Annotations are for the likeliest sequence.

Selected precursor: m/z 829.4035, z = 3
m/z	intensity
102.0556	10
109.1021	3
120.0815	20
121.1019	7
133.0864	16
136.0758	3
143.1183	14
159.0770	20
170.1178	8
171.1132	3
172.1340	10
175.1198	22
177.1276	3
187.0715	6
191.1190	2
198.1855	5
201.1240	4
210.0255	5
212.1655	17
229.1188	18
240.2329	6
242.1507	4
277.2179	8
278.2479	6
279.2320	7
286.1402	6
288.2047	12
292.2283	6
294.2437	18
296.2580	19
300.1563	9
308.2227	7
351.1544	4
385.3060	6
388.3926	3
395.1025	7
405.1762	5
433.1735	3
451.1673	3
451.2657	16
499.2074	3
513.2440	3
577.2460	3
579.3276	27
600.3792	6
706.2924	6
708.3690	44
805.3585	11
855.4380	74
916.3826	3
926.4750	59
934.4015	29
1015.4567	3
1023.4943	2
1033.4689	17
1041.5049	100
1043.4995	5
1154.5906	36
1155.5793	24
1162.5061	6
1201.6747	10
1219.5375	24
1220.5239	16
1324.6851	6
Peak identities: 175.1198 (y1 +R), 288.2047 (y2 +L), 451.2657 (y3 +Y), 579.3276 (y4 +Q), 708.3690 (y5 +E), 855.4380 (y6 +F), 926.4750 (y7 +A), 1041.5049 (y8 +D), 1154.5906 (y9 +L), 1324.6851 (y11 +GI), 242.1507 (b3 +AGL), 577.2460 (b6 +M(ox)GM), 706.2924 (b7 +E), 805.3585 (b8 +V), 934.4015 (b9 +E), 1033.4689 (b10 +V), 1162.5061 (b11 +E), 1219.5375 (b12 +G), 1023.4943 (y8-H2O), 916.3826 (b9-H2O), 1015.4567 (b10-H2O), 143.1183 (internal-GL-CO), 159.0770 (internal-EG-CO), 171.1132 (internal-GL), 187.0715 (internal-EG), 201.1240 (internal-EV-CO), 229.1188 (internal-EV), 286.1402 (internal-VEG), 300.1563 (internal-EGI), 405.1762 (internal-FEQ), 102.0556 (immonium E), 120.0815 (immonium F), 136.0758 (immonium Y)
Candidates, best first:
#1 AGLM(ox)GMEVEVEGILDAFEQYLR, uncertain, 50%
#2 AGLMGM(ox)EVEVEGILDAFEQYLR, uncertain, 50%
The fragments leave the site open.
Source protein: Sodium stibogluconate resistance protein (Tb07.27E10.660, Q57ZF5); Neutral mass: 2485.189 Da

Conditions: Sample species: Trypanosoma brucei. Recorded for this sample: material: cells; time: bloodstream form. Protein digestion was performed with trypsin. Spectra from Q Exactive. Processing: isotope clusters collapsed and converted to charge 1; other peaks left as measured.